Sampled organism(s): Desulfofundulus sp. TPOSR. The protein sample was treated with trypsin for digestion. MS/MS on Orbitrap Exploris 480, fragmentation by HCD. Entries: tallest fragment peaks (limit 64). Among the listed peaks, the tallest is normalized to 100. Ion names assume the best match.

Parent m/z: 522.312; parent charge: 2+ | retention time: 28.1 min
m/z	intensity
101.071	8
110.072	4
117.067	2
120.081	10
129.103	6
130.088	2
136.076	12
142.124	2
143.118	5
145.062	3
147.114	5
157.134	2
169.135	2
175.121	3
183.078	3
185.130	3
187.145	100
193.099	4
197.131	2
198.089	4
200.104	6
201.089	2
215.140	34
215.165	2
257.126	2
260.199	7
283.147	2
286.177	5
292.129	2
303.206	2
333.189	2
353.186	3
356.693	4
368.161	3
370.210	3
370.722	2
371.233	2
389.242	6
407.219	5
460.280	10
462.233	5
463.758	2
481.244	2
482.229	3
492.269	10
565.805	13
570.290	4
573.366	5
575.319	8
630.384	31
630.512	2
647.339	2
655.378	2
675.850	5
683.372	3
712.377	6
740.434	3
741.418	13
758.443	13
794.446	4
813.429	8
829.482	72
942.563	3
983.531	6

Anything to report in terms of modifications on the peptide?
No.

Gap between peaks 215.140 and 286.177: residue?
The gap comes to 71.037. The residue that fits is alanine (A), residue mass 71.037.

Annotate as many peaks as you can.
[(147.114, "y_1 +K"), (260.199, "y_2 +L"), (389.242, "y_3 +E"), (460.280, "y_4 +A"), (573.366, "y_5 +L"), (630.384, "y_6 +G"), (758.443, "y_7 +Q"), (829.482, "y_8 +A"), (942.563, "y_9 +L"), (215.140, "b_2 +TL"), (286.177, "b_3 +A"), (655.378, "b_7"), (129.103, "y_1-18"), (130.088, "y_1-17"), (371.233, "y_3-18"), (740.434, "y_7-18"), (741.418, "y_7-17"), (370.722, "y_7-18^2"), (197.131, "b_2-18"), (187.145, "a_2"), (157.134, "internal LA-28"), (183.078, "internal AE-18"), (185.130, "internal LA"), (200.104, "internal AQ"), (201.089, "internal AE"), (257.126, "internal AQG"), (370.210, "internal LAQG"), (101.071, "imm(Q)")]

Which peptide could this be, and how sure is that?
#1 TLAQGLAELK (confidence 99%)
Looks chimeric with: GSAGYFGLTHLEASR (3+), giving b_2 145.062, y_1 175.121, y_3 333.189, y_4 462.233, y_5 575.319, y_6 712.377, y_7 813.429, y_9 983.531